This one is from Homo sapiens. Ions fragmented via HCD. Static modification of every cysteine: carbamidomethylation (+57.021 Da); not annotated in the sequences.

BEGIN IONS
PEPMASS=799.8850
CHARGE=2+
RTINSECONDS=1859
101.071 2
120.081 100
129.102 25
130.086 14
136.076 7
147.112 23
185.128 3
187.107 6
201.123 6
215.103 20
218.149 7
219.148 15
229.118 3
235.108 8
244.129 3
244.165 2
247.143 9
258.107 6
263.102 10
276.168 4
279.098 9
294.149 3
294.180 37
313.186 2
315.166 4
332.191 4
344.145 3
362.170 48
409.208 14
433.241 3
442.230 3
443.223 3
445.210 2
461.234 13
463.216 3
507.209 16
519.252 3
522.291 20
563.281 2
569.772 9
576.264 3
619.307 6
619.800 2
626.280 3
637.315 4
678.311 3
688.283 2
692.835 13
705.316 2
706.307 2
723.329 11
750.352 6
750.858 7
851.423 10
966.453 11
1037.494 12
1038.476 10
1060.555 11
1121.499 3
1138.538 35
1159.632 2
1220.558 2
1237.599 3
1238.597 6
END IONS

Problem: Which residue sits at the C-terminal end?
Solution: Lysine, written K.

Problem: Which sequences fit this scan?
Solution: VDFVTADKFDENAK
Confidence in the match: 99%
Close rivals: none found

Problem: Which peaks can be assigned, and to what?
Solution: 120.081 = imm F | 362.170 = b3+ | 1138.538 = b10+ | 129.102 = y1-H2O+ | 147.112 = y1+ | 215.103 = b2+ | 219.148 = internal-FV-CO | 130.086 = y1-NH3+ | 692.835 = y12++ | 461.234 = b4+ | 1037.494 = y9+ | 723.329 = y6+ | 966.453 = y8+ | 263.102 = internal-DF | 851.423 = y7+ | 569.772 = b10++ | 247.143 = internal-FV | 235.108 = internal-DF-CO | 750.858 = y13++ 13C | 218.149 = y2+ | 750.352 = y13++ | 187.107 = a2+ | 619.307 = y11++ | 201.123 = y2-NH3+ | 276.168 = internal-KF | 332.191 = y3+ | 315.166 = y3-NH3+ | 519.252 = y9++ | 1237.599 = y11+ | 576.264 = y5+ | 1121.499 = b10-NH3+ | 433.241 = a4+ | 244.129 = internal-DK | 443.223 = b4-H2O+ | 463.216 = internal-DFVT | 1220.558 = y11-NH3+ | 706.307 = y6-NH3+ | 705.316 = y6-H2O+

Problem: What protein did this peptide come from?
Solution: Phosphoglycerate kinase 1 (PGK1, P00558), residues 284 to 297.

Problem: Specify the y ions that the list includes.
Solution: y1, y2, y3, y5, y6, y7, y8, y9, y11, y12 and y13.